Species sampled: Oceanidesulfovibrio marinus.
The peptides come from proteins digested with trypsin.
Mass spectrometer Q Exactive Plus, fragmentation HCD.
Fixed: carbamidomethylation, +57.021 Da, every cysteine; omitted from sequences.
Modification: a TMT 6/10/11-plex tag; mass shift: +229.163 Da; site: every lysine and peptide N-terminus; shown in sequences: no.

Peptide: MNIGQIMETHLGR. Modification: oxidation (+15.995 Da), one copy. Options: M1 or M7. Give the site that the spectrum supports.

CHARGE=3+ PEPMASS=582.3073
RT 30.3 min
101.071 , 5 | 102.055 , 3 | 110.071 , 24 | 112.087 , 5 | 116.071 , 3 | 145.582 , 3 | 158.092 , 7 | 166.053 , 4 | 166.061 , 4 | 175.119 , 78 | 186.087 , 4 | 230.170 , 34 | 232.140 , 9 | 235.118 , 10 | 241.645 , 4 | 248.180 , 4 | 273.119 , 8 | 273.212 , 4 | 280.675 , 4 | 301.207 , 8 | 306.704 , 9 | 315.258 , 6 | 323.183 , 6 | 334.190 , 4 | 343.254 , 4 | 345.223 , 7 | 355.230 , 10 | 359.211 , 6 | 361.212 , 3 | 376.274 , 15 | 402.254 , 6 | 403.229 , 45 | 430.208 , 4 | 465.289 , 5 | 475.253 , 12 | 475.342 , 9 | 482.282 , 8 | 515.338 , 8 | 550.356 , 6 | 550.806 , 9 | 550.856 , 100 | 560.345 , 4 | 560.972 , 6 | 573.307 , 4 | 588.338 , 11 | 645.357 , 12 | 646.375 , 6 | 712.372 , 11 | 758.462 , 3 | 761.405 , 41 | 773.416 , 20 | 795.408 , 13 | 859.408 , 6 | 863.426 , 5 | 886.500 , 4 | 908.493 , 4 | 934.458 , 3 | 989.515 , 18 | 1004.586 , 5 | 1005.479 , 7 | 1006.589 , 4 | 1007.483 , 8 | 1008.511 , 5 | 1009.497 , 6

The site is M7, and the peptide is written MNIGQIM[Oxidation]ETHLGR. b2 at 475.253, b4 at 645.357 and b5 at 773.416 can be explained by M7 but not by M1.

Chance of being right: 99%
Marked peaks: 175.119: y1, 230.170: whole tag, 110.071: immonium H, 773.416: b5, 795.408: y7-CH4SO, 475.253: b2, 645.357: b4, 712.372: y6, 588.338: b3, 232.140: y2, 482.282: y4, 345.223: y3, 158.092: y1-NH3, 560.972: precursor-CH4SO+++, 859.408: y7, 101.071: immonium Q, 112.087: immonium R-NH3, 908.493: y8-CH4SO, 241.645: y4++, 886.500: b6, 430.208: y7++, 560.345: a3, 361.212: b1, 102.055: immonium E
Probably co-isolated: ATIMDIDR (2+), giving 402.254: b2, 403.229: y3, 515.338: b3, 646.375: b4, 761.405: b5, 863.426: y7, 989.515: b7